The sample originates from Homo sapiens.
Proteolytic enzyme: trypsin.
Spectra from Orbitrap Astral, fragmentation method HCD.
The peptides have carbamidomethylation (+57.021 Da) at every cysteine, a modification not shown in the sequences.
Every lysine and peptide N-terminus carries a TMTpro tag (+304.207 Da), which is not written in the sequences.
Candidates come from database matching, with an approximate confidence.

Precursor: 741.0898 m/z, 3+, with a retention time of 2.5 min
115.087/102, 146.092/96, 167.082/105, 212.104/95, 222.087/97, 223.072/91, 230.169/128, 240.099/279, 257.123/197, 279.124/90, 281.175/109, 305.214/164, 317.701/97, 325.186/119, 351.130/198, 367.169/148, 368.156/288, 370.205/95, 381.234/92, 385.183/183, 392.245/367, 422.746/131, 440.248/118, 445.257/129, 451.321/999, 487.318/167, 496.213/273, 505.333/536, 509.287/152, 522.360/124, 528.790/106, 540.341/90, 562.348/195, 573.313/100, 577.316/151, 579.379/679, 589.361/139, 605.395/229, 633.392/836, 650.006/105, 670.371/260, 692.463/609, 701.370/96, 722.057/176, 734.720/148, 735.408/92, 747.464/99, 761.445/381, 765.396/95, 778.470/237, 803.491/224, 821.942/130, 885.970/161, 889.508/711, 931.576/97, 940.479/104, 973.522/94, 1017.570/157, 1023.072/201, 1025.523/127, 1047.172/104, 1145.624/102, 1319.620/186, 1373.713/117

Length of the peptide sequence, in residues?
A total of 13 residues.

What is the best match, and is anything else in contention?
#1 SLQQQQQQQQLQK, almost certain

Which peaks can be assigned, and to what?
- y1, 451.321
- b3, 633.392
- b5, 889.508
- y2, 579.379
- y3, 692.463
- b2, 505.333
- b4, 761.445
- b1, 392.245
- a3, 605.395
- y4-17, 803.491
- int. QQ, 257.123
- y2-17, 562.348
- int. QQQ, 385.183
- b2-18, 487.318
- tag ion, 305.214
- b6, 1017.570
- b7, 1145.624
- precursor-17^3, 735.408

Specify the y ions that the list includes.
y1, y2 and y3.